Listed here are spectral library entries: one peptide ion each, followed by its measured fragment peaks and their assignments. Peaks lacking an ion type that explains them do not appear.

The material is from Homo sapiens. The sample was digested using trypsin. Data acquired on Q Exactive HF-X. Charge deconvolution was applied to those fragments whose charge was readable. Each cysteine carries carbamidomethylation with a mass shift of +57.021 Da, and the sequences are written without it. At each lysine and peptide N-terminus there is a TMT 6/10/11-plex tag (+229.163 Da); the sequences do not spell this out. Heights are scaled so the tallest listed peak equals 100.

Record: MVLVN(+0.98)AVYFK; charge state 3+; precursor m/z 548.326
<120.081, 35> immonium F
<136.076, 95> immonium Y
<159.076, 8> int. N(+0.98)A-CO
<187.071, 4> int. N(+0.98)A
<215.103, 8> int. VN(+0.98)
<230.170, 81> cleaved tag
<333.215, 6> a(1)
<361.210, 22> b(1)
<376.275, 91> y(1)
<432.287, 9> a(2)
<460.279, 56> b(2)
<523.344, 100> y(2)
<573.363, 91> b(3)
<672.432, 38> b(4)
<686.407, 64> y(3)
<785.476, 8> y(4)
<787.459, 57> b(5)
<830.502, 8> a(6)
<858.496, 54> b(6)
<957.560, 7> b(7)
Conf.: secure, 99%

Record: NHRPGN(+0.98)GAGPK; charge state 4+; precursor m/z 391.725
<110.071, 56> immonium H
<112.087, 11> immonium R-NH3
<230.170, 62> cleaved tag
<237.168, 29> y(2)^2
<270.108, 4> int. PGN(+0.98)
<310.677, 6> b(3)-NH3^2
<376.276, 100> y(1)
<396.228, 4> b(5)^2
<473.329, 16> y(2)
<473.738, 4> b(7)-NH3^2
<620.347, 5> b(3)-NH3
<637.373, 6> b(3)
<774.419, 4> b(5)-NH3
<906.475, 50> b(6)
<935.502, 29> a(7)
<963.496, 36> b(7)
Conf.: secure, 98%